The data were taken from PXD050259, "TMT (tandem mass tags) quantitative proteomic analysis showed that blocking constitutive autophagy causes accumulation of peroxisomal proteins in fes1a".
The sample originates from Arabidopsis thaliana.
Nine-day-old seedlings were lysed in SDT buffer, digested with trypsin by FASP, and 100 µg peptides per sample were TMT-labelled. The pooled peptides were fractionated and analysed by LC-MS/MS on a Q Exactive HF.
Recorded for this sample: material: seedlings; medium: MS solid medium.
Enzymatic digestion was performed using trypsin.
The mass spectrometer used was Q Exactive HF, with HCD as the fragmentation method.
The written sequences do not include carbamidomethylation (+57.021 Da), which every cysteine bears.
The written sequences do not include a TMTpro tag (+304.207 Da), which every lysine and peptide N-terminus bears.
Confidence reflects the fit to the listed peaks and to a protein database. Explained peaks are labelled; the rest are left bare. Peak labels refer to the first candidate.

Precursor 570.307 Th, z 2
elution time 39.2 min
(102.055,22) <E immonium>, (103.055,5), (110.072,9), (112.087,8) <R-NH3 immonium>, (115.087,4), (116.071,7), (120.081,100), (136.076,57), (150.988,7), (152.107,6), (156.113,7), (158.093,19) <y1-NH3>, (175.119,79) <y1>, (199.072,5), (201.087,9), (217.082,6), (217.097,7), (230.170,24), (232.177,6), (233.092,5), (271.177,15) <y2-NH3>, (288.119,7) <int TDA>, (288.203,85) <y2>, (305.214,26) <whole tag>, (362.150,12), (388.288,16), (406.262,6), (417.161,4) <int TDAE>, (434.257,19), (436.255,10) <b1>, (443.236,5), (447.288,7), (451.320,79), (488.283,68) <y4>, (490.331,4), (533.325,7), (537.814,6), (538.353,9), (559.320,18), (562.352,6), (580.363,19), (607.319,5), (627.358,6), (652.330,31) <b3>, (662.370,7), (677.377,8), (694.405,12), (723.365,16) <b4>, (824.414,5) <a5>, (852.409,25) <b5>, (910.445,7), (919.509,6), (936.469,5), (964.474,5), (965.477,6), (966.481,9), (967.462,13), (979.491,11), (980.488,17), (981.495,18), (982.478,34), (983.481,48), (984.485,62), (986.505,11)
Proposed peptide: MTDAELR
Posterior probability: 0.95
Modifications: only the fixed ones
Molecular formula: C41[13C]7H83N11[15N]2O16S
Intensity explained: 35%
Bonds covered: 5 of 6
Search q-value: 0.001
Observed mass: 1138.599 Da
Order not shown by the fragments: T2-D3